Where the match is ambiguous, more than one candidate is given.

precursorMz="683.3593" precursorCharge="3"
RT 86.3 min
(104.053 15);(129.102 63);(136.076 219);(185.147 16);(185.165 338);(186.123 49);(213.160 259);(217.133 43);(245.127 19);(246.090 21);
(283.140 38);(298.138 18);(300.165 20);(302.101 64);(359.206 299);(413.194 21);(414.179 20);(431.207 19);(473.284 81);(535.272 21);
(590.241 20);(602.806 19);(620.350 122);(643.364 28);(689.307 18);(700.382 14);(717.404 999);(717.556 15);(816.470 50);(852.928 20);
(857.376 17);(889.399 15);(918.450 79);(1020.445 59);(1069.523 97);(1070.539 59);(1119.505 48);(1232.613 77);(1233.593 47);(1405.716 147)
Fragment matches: 104.053 (Imm-M) | 136.076 (Imm-Y) | 185.165 (a2) | 186.123 (int GK) | 213.160 (b2) | 217.133 (int PF-CO) | 245.127 (int PF) | 246.090 (int MN) | 298.138 (int PAE) | 300.165 (int NGK) | 359.206 (y6++) | 431.207 (int MNGK) | 473.284 (y4) | 535.272 (b10++) | 620.350 (y5) | 643.364 (b6) | 700.382 (y6-NH3) | 717.404 (y6) | 816.470 (y7) | 852.928 (y15++) | 918.450 (y16++) | 1069.523 (b10) | 1232.613 (b11) | 1405.716 (y12)
Peptide call: IVMNGKPAEEYVPFANLR
Confidence: strong
Modified residues: none
Elemental formula: C93H146N24O26S
Theoretical neutral mass: 2047.0561 Da
Intensity explained: 85%
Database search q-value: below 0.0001
Protein's organism: Liquorilactobacillus hordei
Residues whose order the peaks leave open: I1-V2, N4-K6, P7-E10, A15-R18

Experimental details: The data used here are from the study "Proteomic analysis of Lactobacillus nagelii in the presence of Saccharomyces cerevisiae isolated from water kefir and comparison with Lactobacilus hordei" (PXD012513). Experimental condition: organism: Liquorilactobacillus hordei; strain: TMW 1.1822; material: whole culture cells; treatment: none (single culture); time: 10 hour; medium: water kefir medium. The peptides result from digestion with trypsin. How were the spectra acquired? On Q Exactive HF, using HCD.